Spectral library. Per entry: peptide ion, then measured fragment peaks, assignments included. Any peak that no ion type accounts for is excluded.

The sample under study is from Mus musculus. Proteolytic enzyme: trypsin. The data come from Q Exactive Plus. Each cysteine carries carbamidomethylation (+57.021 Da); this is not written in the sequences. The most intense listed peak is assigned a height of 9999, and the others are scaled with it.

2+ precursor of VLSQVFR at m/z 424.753
60.045:162 = immonium S
72.081:6767 = immonium V
84.045:625 = immonium Q-17
86.097:9999 = immonium L/I
101.071:465 = immonium Q
112.087:158 = immonium R-17
120.080:850 = immonium F
158.091:154 = y1-17
173.128:307 = internal-LS-28
175.118:2335 = y1
183.112:135 = internal-LS-18
185.164:3610 = a2
201.123:297 = internal-LS
213.159:1144 = b2
216.097:586 = internal-SQ
305.160:306 = y2-17
315.162:115 = internal-SQV
322.187:316 = y2
421.253:461 = y3
532.285:122 = y4-17
549.312:381 = y4
619.314:102 = y5-17
636.344:4421 = y5
731.419:139 = y6-18
749.425:716 = y6
Match confidence: 0.99

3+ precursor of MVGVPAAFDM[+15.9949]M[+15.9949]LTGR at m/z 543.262
120.081:9999 = immonium F
175.119:2562 = y1
203.121:9325 = a2
231.116:4602 = b2
232.140:1729 = y2
240.134:4107 = internal-PAA
288.136:6202 = b3
333.187:3269 = y3
359.209:3254 = a4
387.204:1679 = b4
429.246:2054 = y4-17
446.271:2375 = y4
502.228:1224 = internal-PAAFD
529.309:1474 = y5-64
589.287:2251 = y11-64^2
593.305:1759 = y5
621.280:2894 = y11^2
676.345:1506 = y6-64
791.372:2284 = y7-64
855.365:1975 = y7
938.439:1405 = y8-64
1002.441:1132 = y8
1080.511:1356 = y10-64
Match confidence: 0.99